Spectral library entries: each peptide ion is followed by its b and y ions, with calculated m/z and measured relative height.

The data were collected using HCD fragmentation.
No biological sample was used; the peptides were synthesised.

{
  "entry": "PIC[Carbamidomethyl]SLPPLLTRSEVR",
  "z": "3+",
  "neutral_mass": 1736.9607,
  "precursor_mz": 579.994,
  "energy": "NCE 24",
  "peak_list": [[211.14, 0.22, "b2"], [274.19, 0.08, "y2"], [371.17, 0.11, "b3"], [458.21, 0.04, "b4"], [535.82, 0.01, "y9^2"], [571.29, 0.07, "b5"], [584.35, 0.55, "y10^2"], [640.89, 0.07, "y11^2"], [684.40, 0.30, "y12^2"], [732.90, 0.05, "b13^2"], [764.42, 1.00, "y13^2"], [820.96, 0.08, "y14^2"]]
}

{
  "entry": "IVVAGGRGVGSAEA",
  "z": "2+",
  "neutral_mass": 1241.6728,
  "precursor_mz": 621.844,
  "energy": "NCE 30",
  "peak_list": [[213.16, 0.02, "b2"], [219.10, 0.09, "y2"], [290.13, 0.05, "y3"], [377.17, 0.01, "y4"], [383.27, 0.09, "b4"], [430.71, 0.01, "y10^2"], [434.19, 0.06, "y5"], [440.29, 0.02, "b5"], [477.28, 0.02, "b11^2"], [577.32, 0.01, "b13^2"], [590.28, 0.02, "y7"], [653.41, 0.04, "b7"], [710.43, 0.02, "b8"], [746.38, 0.02, "y8"], [803.40, 0.17, "y9"], [809.50, 0.17, "b9"], [860.42, 1.00, "y10"], [866.52, 0.06, "b10"], [953.55, 0.09, "b11"], [1024.59, 0.17, "b12"], [1153.63, 0.01, "b13"]]
}

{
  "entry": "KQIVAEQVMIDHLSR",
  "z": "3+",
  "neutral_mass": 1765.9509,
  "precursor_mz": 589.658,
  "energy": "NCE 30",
  "peak_list": [[175.12, 0.13, "y1"], [256.65, 0.14, "y4^2"], [257.16, 0.08, "b2"], [262.15, 0.14, "y2"], [314.16, 0.13, "y5^2"], [335.20, 0.09, "b6^2"], [370.24, 0.15, "b3"], [370.71, 0.11, "y6^2"], [375.24, 0.17, "y3"], [399.23, 0.13, "b7^2"], [436.23, 0.28, "y7^2"], [448.76, 0.08, "b8^2"], [469.31, 0.16, "b4"], [485.76, 0.10, "y8^2"], [512.29, 0.55, "y4"], [514.28, 0.01, "b9^2"], [540.35, 0.17, "b5"], [549.79, 0.07, "y9^2"], [614.31, 0.13, "y10^2"], [627.32, 0.72, "y5"], [649.83, 0.33, "y11^2"], [669.39, 0.23, "b6"], [696.87, 0.05, "b12^2"], [699.36, 0.36, "y12^2"], [740.40, 0.72, "y6"], [755.91, 0.31, "y13^2"], [797.45, 0.50, "b7"], [819.94, 0.15, "y14^2"], [871.45, 1.00, "y7"], [896.52, 0.32, "b8"], [970.51, 0.33, "y8"], [1027.56, 0.12, "b9"], [1098.57, 0.12, "y9"], [1227.61, 0.07, "y10"], [1255.67, 0.01, "b11"], [1298.65, 0.12, "y11"], [1397.72, 0.06, "y12"]]
}

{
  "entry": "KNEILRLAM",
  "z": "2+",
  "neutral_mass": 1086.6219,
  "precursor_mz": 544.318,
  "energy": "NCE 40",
  "peak_list": [[150.06, 0.17, "y1"], [221.10, 0.08, "y2"], [243.15, 0.10, "b2"], [334.18, 0.03, "y3"], [372.19, 0.05, "b3"], [377.73, 0.09, "b6^2"], [434.27, 0.01, "b7^2"], [469.79, 0.03, "b8^2"], [485.27, 0.03, "b4"], [490.28, 0.18, "y4"], [598.36, 0.04, "b5"], [603.36, 0.39, "y5"], [716.45, 0.40, "y6"], [754.46, 0.03, "b6"], [845.49, 0.49, "y7"], [959.53, 1.00, "y8"]]
}

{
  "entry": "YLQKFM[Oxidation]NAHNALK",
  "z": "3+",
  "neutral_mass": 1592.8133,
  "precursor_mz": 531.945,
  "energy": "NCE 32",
  "peak_list": [[147.11, 0.93, "y1"], [260.20, 0.25, "y2"], [277.15, 0.57, "b2"], [291.67, 0.07, "y5^2"], [327.19, 0.07, "y6^2"], [331.23, 0.11, "y3"], [405.21, 0.14, "b3"], [414.21, 0.04, "b6^2"], [445.28, 0.36, "y4"], [457.73, 0.07, "y8^2"], [471.23, 0.07, "b7^2"], [506.75, 0.07, "b8^2"], [575.28, 0.11, "b9^2"], [582.34, 0.46, "y5"], [595.31, 0.75, "y10^2"], [632.30, 0.36, "b10^2"], [653.37, 0.25, "y6"], [659.34, 1.00, "y11^2"], [667.82, 0.36, "b11^2"], [680.38, 0.07, "b5"], [715.88, 0.82, "y12^2"], [767.42, 0.32, "y7"], [827.41, 0.07, "b6"], [914.45, 0.14, "y8"], [1061.52, 0.32, "y9"], [1189.61, 0.07, "y10"]]
}

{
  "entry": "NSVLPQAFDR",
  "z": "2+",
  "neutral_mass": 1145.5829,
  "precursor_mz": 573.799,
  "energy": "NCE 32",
  "peak_list": [[175.12, 0.13, "y1"], [202.08, 0.16, "b2"], [290.15, 0.01, "y2"], [301.15, 0.42, "b3"], [367.19, 0.17, "y6^2"], [414.23, 0.03, "b4"], [423.73, 0.03, "y7^2"], [437.21, 0.02, "y3"], [508.25, 0.04, "y4"], [636.31, 0.04, "y5"], [733.36, 1.00, "y6"], [846.45, 0.36, "y7"], [945.52, 0.12, "y8"]]
}

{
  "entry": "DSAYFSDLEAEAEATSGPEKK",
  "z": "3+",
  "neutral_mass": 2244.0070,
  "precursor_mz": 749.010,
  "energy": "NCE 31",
  "peak_list": [[147.11, 0.32, "y1"], [203.07, 0.42, "b2"], [274.10, 0.58, "b3"], [275.21, 0.14, "y2"], [437.17, 0.16, "b4"], [501.30, 0.18, "y4"], [558.32, 0.30, "y5"], [573.79, 0.04, "y11^2"], [584.24, 0.05, "b5"], [609.30, 0.14, "y12^2"], [645.36, 0.26, "y6"], [673.83, 0.18, "y13^2"], [730.37, 0.32, "y14^2"], [746.40, 0.26, "y7"], [787.88, 0.23, "y15^2"], [817.44, 0.42, "y8"], [831.40, 0.86, "y16^2"], [904.93, 1.00, "y17^2"], [946.48, 0.46, "y9"], [986.46, 0.37, "y18^2"], [1017.52, 0.84, "y10"], [1021.98, 0.14, "y19^2"], [1146.56, 0.60, "y11"], [1217.60, 0.79, "y12"], [1346.64, 0.46, "y13"], [1459.73, 0.09, "y14"], [1574.75, 0.04, "y15"], [1661.79, 0.09, "y16"]]
}

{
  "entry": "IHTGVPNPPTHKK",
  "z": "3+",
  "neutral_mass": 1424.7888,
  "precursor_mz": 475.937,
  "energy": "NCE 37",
  "peak_list": [[147.11, 0.13, "y1"], [251.15, 0.86, "b2"], [275.21, 0.10, "y2"], [303.17, 0.03, "b6^2"], [305.69, 0.06, "y5^2"], [352.20, 0.13, "b3"], [354.21, 0.28, "y6^2"], [409.22, 0.20, "b4"], [412.27, 0.14, "y3"], [459.76, 0.06, "y8^2"], [508.29, 0.86, "b5"], [509.30, 0.22, "y9^2"], [513.31, 0.08, "y4"], [610.37, 0.53, "y5"], [707.42, 1.00, "y6"], [719.38, 0.10, "b7"], [821.46, 0.06, "y7"], [918.52, 0.09, "y8"]]
}

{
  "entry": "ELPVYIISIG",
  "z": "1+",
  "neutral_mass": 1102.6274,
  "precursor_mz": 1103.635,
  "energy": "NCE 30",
  "peak_list": [[189.12, 0.03, "y2"], [243.13, 0.13, "b2"], [276.16, 0.03, "y3"], [340.19, 0.15, "b3"], [439.26, 0.26, "b4"], [602.32, 1.00, "b5"], [715.40, 0.82, "b6"], [828.49, 0.09, "b7"], [915.52, 0.06, "b8"]]
}

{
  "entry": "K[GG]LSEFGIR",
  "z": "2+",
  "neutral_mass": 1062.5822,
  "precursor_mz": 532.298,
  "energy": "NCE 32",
  "peak_list": [[175.12, 0.08, "y1"], [345.22, 0.06, "y3"], [356.23, 0.08, "b2"], [443.26, 0.03, "b3"], [492.29, 0.13, "y4"], [621.34, 0.10, "y5"], [708.37, 1.00, "y6"], [821.45, 0.28, "y7"]]
}